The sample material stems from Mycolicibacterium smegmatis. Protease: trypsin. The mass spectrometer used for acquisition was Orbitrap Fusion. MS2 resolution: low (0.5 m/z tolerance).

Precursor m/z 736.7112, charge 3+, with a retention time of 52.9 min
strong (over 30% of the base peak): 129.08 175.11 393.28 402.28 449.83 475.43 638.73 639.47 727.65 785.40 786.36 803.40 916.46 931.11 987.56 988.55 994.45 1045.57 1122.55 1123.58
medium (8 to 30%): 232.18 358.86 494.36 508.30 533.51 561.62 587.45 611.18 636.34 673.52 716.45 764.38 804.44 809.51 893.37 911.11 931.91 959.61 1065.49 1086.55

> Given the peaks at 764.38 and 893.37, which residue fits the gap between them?
The residue matching the gap of 128.99 is glutamate (E), residue mass 129.04.

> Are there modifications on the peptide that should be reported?
No, none.

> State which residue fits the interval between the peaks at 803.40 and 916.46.
Gap 113.06: leucine or isoleucine (L/I), residue mass 113.08.

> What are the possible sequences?
1. RGFNIQSLAVGATEQKDMSR [99%]

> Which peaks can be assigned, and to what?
{"129.08": "a1", "175.11": "y1", "358.86": "b6 2+", "393.28": "y3", "402.28": "b7 2+", "494.36": "b9 2+", "508.30": "y4", "533.51": "y9 2+", "636.34": "y5", "716.45": "b6", "764.38": "y6", "785.40": "b7-H2O", "803.40": "b7", "804.44": "b7 13C", "893.37": "y7", "916.46": "b8", "959.61": "a9", "987.56": "b9", "988.55": "b9 13C", "994.45": "y8", "1065.49": "y9", "1086.55": "b10", "1122.55": "y10", "1123.58": "y10 13C"}

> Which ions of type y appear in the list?
y1, y3, y4, y5, y6, y7, y8, y9 and y10.